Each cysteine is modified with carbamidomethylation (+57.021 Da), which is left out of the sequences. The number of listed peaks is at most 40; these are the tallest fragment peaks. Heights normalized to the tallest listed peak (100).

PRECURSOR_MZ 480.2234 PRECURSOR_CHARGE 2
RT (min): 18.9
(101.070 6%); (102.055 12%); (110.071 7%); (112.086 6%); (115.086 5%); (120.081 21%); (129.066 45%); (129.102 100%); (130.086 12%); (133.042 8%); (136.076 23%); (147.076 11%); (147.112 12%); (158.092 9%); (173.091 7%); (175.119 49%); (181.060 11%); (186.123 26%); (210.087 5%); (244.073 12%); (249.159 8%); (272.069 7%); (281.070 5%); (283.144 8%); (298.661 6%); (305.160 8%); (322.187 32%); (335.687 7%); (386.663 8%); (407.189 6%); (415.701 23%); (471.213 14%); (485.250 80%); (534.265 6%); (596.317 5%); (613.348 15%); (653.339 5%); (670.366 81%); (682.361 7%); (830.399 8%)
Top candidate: ECGKYFR - 99%
Theoretical neutral mass: 958.4331 Da; Explained intensity: 62%; Cleavages seen: 6 of 6; Order taken from the database: none
Peak identities: a1 at 102.06 | imm. R-NH3 at 112.09 | imm. F at 120.08 | imm. C(cam) at 133.04 | imm. Y at 136.08 | y1-NH3 at 158.09 | y1 at 175.12 | int GK at 186.12 | b2-H2O at 272.07 | y4-NH3++ at 298.66 | y2-NH3 at 305.16 | y2 at 322.19 | y5++ at 335.69 | y6-NH3++ at 407.19 | y6++ at 415.70 | p-H2O++ at 471.21 | y3 at 485.25 | y4-NH3 at 596.32 | y4 at 613.35 | y5-NH3 at 653.34 | y5 at 670.37 | y6 at 830.40

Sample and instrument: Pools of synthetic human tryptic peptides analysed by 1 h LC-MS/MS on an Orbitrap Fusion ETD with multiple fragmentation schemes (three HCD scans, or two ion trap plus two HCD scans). The sample: run type: standard. Fragmented by HCD. No biological sample was used; the peptides were synthesised.